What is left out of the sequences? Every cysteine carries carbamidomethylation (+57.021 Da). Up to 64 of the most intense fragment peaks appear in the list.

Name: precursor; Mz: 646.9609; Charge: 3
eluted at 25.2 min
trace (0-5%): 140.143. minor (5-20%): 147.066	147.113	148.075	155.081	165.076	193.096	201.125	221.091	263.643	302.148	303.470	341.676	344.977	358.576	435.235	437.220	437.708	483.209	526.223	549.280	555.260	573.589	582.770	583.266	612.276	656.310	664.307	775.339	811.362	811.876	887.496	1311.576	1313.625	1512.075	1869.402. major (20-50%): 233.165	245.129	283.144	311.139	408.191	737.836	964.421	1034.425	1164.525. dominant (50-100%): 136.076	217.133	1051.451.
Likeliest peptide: YGPFYFISGNEDNCKK - near certain, 99%
Error: -0.5 ppm
Matched intensity: 74%
Bonds covered: 11 of 15
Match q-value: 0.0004
Measured neutral mass: 1937.861 Da
Annotation:
mz,ion
147.11,y(1)
435.24,y(3)
549.28,y(4)
664.31,y(5)
964.42,y(8)
1051.45,y(9)
526.22,y(9)^2
1164.53,y(10)
582.77,y(10)^2
1311.58,y(11)
656.31,y(11)^2
737.84,y(12)^2
811.36,y(13)^2
221.09,b(2)
775.34,b(6)
1034.43,y(9)-NH3
193.10,a(2)
155.08,internal-GP
201.13,internal-IS
217.13,internal-PF-CO
245.13,internal-PF
283.14,internal-FY-CO
302.15,internal-GPF
311.14,internal-FY
408.19,internal-PFY
555.26,internal-PFYF
136.08,imm(Y)

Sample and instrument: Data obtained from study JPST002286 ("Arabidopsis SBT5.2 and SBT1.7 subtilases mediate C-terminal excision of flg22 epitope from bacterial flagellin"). Apoplastic fluid or o-chlorophenol-extracted culture medium proteins (or gel pieces) reduced with TCEP, alkylated, Lys-C/trypsin digested, C18 desalted; flagellin digests extracted without trypsin. Nano-LC C18, Q Exactive DDA, HCD top10. Experimental condition: organism: Arabidopsis thaliana; strain: Columbia; material: native 2D gel piece of submerged culture medium; genotype: wild type; medium: B5 liquid medium with 1% sucrose; extract: in-gel Lys-C/trypsin digest. Protease used: trypsin. The instrument in this experiment was Q Exactive; ions were fragmented by HCD.